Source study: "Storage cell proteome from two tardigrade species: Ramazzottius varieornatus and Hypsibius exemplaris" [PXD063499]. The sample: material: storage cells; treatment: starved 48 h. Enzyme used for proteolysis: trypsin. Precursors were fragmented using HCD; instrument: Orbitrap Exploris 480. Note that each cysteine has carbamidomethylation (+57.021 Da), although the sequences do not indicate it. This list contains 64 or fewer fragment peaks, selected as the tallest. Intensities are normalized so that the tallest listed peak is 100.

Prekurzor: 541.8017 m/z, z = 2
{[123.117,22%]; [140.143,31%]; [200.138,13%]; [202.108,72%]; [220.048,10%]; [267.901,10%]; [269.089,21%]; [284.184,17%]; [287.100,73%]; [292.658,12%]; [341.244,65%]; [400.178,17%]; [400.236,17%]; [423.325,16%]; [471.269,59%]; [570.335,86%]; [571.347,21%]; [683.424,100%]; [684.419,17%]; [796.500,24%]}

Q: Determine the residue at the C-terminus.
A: Arginine (R)

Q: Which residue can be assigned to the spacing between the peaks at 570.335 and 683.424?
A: The gap comes to 113.089. The residue that fits is leucine or isoleucine (L/I), residue mass 113.084.

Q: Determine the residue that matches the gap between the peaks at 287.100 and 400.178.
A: Gap of 113.078 observed, consistent with residue mass 113.084 for leucine or isoleucine (L/I).

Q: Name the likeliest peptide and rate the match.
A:
1. DGNILVAPQR	0.99

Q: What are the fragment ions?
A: 400.236 = y3 +PQR, 471.269 = y4 +A, 570.335 = y5 +V, 683.424 = y6 +L, 796.500 = y7 +I, 287.100 = b3 +DGN, 400.178 = b4 +I, 269.089 = b3-H2O

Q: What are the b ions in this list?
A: b3 and b4.

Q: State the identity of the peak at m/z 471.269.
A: You are looking at y4 at m/z 471.269, which corresponds to the last 4 residues (APQR), charge 1+.

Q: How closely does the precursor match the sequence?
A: theoretical_mz=541.8013; error=+0.8 ppm.